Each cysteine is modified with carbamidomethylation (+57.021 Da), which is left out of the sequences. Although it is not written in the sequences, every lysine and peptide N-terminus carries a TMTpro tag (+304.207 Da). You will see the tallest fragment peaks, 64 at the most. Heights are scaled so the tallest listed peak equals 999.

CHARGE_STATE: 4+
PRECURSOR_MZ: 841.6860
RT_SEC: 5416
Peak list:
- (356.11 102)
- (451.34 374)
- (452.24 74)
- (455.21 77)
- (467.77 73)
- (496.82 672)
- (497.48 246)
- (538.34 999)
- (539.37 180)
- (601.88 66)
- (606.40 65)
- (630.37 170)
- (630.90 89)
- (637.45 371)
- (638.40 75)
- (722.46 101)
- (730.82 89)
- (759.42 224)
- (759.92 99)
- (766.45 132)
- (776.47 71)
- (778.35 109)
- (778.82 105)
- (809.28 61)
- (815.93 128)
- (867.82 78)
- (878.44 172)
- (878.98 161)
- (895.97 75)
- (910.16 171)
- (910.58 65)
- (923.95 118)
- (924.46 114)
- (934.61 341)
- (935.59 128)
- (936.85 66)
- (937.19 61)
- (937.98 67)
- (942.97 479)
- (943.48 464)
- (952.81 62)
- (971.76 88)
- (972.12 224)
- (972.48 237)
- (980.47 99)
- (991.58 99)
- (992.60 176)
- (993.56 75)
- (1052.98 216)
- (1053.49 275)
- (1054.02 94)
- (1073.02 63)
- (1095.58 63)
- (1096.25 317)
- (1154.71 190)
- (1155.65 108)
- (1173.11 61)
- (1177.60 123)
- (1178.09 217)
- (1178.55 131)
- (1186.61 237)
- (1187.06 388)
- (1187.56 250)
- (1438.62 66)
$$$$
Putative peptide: VGFNLVGYGCTTCIGNSGPLPEEVSK
Confidence: 99%
Not ruled out: none in contention
Modifications: only the fixed ones; Molecular formula: C135[13C]14H237N33[15N]4O46S2; Precursor mass error: +0.4 ppm; Intensity explained: 60%; Backbone bonds with an ion: 15 of 25; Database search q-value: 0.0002
Ions assigned: y2 538.34, y6^2+ 496.82, b15-18^2+ 943.48, y19^2+ 1187.06, y1 451.34, y3 637.45, b6 934.61, b17^2+ 1053.49, b20^2+ 1186.61, y12^2+ 759.42, b8 1154.71, y2 iso1 539.37, y6 992.60, y5-17 878.44, y9^2+ 630.37, y4 766.45, y13^2+ 815.93, b6 iso1 935.59, b20-18^2+ 1177.60, b14^2+ 923.95, b8 iso1 1155.65, b4 722.46, b7 991.58, y3 iso1 638.40, y14^2+ 895.97, y6 iso1 993.56, y1 iso1 452.24, b6^2+ 467.77, y8^2+ 601.88, b9^2+ 606.40

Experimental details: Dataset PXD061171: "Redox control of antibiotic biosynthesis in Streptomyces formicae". The sample material stems from Streptomyces formicae. Recorded for this sample: material: whole-cell biomass; medium: SFM agar; time: 5 days growth. Digestion was done with trypsin. Recorded with CID fragmentation (instrument: Orbitrap Eclipse). MS2 resolution: low (0.5 m/z tolerance).